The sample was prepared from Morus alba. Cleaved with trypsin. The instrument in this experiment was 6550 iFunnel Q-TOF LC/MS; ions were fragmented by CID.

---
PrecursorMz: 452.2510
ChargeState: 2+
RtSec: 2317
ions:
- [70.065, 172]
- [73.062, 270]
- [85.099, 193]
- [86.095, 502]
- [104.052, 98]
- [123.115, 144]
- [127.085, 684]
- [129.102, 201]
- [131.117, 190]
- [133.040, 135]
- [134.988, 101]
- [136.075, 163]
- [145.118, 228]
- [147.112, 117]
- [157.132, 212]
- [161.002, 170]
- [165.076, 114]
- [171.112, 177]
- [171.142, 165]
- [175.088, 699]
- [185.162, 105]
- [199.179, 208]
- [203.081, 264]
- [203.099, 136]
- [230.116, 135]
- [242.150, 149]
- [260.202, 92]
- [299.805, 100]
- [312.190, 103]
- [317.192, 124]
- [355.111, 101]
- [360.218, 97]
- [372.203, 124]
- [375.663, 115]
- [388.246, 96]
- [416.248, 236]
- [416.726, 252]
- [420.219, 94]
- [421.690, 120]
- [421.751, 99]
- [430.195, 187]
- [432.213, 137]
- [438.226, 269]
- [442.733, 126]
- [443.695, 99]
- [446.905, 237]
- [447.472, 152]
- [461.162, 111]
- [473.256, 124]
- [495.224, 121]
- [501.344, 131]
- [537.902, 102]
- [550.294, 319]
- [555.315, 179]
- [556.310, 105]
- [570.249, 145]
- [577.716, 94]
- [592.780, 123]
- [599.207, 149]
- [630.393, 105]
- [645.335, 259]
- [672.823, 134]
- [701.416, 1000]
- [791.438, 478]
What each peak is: {"147.112": "y1 +K", "260.202": "y2 +L", "501.344": "y4 +LQ", "630.393": "y5 +E", "701.416": "y6 +A", "416.726": "y7++ +M", "203.081": "b2 +AM", "129.102": "y1-H2O", "175.088": "a2", "86.095": "L/I immonium", "104.052": "M immonium"}
Peptide: AMAELQLK, 0.99
PTMs: none
Molecular formula: C39H70N10O12S
Calculated mass: 902.4895 Da
Error: -2.3 ppm
Intensity explained: 28%
Bond coverage: 6 of 7